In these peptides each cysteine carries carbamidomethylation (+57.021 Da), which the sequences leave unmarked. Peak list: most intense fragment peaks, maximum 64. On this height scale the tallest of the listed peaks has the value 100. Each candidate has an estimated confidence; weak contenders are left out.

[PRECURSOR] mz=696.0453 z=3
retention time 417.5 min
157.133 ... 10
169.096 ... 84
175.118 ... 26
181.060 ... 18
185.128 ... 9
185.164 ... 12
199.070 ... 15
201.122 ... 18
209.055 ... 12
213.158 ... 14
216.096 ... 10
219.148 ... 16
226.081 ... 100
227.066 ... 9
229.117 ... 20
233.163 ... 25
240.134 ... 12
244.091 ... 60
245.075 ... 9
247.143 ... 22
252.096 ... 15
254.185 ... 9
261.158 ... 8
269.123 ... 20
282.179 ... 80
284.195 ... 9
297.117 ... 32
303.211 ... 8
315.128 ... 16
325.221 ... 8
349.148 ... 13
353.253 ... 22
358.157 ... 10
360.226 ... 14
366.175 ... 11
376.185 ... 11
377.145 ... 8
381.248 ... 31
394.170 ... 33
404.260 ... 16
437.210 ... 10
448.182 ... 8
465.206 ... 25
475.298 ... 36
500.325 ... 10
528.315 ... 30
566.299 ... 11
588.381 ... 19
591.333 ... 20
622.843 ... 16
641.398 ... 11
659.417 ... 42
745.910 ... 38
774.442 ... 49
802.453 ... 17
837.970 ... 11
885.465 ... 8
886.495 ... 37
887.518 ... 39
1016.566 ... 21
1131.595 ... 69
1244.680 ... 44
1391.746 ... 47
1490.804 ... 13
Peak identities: [(157.133, "int. AI-CO"), (169.096, "int. AP"), (175.118, "y1"), (185.128, "int. AI"), (185.164, "int. IV-CO"), (201.122, "int. ID-CO"), (213.158, "int. IV"), (216.096, "a2"), (219.148, "int. VF-CO"), (226.081, "b2-H2O"), (227.066, "b2-NH3"), (229.117, "int. ID"), (233.163, "int. FI-CO"), (240.134, "int. APA"), (244.091, "b2"), (245.075, "int. DE"), (247.143, "int. VF"), (261.158, "int. FI"), (282.179, "int. PAI"), (284.195, "int. AIV"), (297.117, "b3-H2O"), (303.211, "y2"), (315.128, "b3"), (358.157, "int. IDE"), (360.226, "int. IVF"), (376.185, "int. FID"), (381.248, "int. PAIV"), (394.170, "b4-H2O"), (404.260, "y3"), (465.206, "b5-H2O"), (475.298, "y4"), (528.315, "int. PAIVF"), (566.299, "y10²⁺"), (588.381, "y5"), (591.333, "y16³⁺"), (622.843, "y11²⁺"), (641.398, "int. PAIVFI"), (659.417, "y6"), (745.910, "y13²⁺"), (774.442, "y7"), (802.453, "y14²⁺"), (837.970, "y15²⁺"), (886.495, "y16²⁺"), (887.518, "y8"), (1016.566, "y9"), (1131.595, "y10"), (1244.680, "y11"), (1391.746, "y12"), (1490.804, "y13")]
Sequence: ENAPAIVFIDEIDAIATKR
Assignment confidence: very strong, 99%
Monoisotopic mass: 2085.1106 Da
Precursor mass error: +1.7 ppm
Intensity explained: 88%
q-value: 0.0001
Order taken from the database: E1-N2

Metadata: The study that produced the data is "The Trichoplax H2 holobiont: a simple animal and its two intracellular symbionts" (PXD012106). Origin (species): Trichoplax sp. H2. Digestion enzyme: trypsin. Recorded with HCD fragmentation (instrument: Q Exactive).